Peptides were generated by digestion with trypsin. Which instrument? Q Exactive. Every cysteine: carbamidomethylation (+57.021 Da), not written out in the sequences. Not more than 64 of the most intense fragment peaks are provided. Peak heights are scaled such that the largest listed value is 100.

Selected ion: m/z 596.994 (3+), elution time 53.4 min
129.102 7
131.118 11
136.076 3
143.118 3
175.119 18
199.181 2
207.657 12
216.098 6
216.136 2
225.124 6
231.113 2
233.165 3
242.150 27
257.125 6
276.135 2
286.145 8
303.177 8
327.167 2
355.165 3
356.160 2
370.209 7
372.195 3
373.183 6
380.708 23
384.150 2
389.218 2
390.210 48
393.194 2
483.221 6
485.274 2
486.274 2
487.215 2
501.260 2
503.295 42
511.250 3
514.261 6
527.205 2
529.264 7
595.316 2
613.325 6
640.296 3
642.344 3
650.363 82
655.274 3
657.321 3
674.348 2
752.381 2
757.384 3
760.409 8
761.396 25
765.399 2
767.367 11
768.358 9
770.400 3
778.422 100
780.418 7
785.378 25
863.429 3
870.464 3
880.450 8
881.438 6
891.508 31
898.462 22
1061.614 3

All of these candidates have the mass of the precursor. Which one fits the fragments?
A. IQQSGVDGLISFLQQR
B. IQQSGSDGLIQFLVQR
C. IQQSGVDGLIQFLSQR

Answer C: IQQSGVDGLIQFLSQR.

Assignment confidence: 99%
Labelled peaks:
175.119 y1 +R
303.177 y2 +Q
390.210 y3 +S
503.295 y4 +L
650.363 y5 +F
778.422 y6 +Q
891.508 y7 +I
1061.614 y9 +GL
242.150 b2 +IQ
370.209 b3 +Q
514.261 b5 +SG
613.325 b6 +V
785.378 b8 +DG
898.462 b9 +L
372.195 y3-18
373.183 y3-17
760.409 y6-18
761.396 y6-17
380.708 y6-18(2+)
765.399 y14-18(2+)
225.124 b2-17
595.316 b6-18
767.367 b8-18
768.358 b8-17
880.450 b9-18
881.438 b9-17
757.384 a8
870.464 a9
216.098 internal QS
257.125 internal QQ
276.135 internal QF
389.218 internal IQF